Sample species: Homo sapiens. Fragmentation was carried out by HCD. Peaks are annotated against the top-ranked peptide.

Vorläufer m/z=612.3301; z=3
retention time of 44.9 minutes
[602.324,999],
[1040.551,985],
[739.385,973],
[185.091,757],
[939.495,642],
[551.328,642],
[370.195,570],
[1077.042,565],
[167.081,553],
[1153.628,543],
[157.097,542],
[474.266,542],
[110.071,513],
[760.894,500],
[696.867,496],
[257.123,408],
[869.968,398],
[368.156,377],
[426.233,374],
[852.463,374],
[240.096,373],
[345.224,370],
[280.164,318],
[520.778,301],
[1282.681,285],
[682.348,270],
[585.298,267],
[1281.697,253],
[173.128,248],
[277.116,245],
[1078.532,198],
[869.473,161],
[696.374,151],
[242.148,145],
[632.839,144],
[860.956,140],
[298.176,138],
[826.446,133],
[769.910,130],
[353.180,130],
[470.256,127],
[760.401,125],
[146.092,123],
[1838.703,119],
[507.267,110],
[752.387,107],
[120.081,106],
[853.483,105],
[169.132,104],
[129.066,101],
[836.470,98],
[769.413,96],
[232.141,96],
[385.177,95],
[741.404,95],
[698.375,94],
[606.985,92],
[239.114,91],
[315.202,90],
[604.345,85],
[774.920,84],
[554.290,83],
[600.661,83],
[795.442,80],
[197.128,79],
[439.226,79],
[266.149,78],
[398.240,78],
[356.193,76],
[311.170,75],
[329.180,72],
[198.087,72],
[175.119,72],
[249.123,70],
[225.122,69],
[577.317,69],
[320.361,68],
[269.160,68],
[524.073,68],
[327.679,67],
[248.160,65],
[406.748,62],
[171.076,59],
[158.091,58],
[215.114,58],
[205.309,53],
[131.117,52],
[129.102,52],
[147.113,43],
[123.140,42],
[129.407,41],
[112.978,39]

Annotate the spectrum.
175.119 (y(1) +R), 232.141 (y(2) +G), 345.224 (y(3) +L), 474.266 (y(4) +E), 602.324 (y(5) +Q), 739.385 (y(6) +H), 370.195 (y(6)^2+), 852.463 (y(7) +L), 939.495 (y(8) +S), 470.256 (y(8)^2+), 1040.551 (y(9) +T), 520.778 (y(9)^2+), 1153.628 (y(10) +I), 577.317 (y(10)^2+), 1281.697 (y(11) +Q), 769.413 (y(13)^2+ +QQ), 869.473 (y(15)^2+ +SL), 185.091 (b(2) +PS), 298.176 (b(3) +L), 426.233 (b(4) +Q), 554.290 (b(5) +Q), 682.348 (b(6) +Q), 795.442 (b(7) +I), 158.091 (y(1)-NH3), 215.114 (y(2)-NH3), 585.298 (y(5)-NH3), 632.839 (y(11)-NH3^2+), 696.374 (y(12)-H2O^2+), 696.867 (y(12)-NH3^2+), 760.401 (y(13)-H2O^2+), 760.894 (y(13)-NH3^2+), 860.956 (y(15)-NH3^2+), 167.081 (b(2)-H2O), 280.164 (b(3)-H2O), 157.097 (a(2)), 398.240 (a(4)), 242.148 (int(LQ)), 257.123 (int(QQ)), 311.170 (int(SLQ-H2O)), 329.180 (int(SLQ)), 439.226 (int(TSLH)), 110.071 (imm. H), 769.910 (y(13)^2+ 13C)

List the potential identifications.
PSLQQQITSLHQELGR [0.99]

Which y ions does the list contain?
y1, y2, y3, y4, y5, y6, y7, y8, y9, y10, y11, y13 and y15.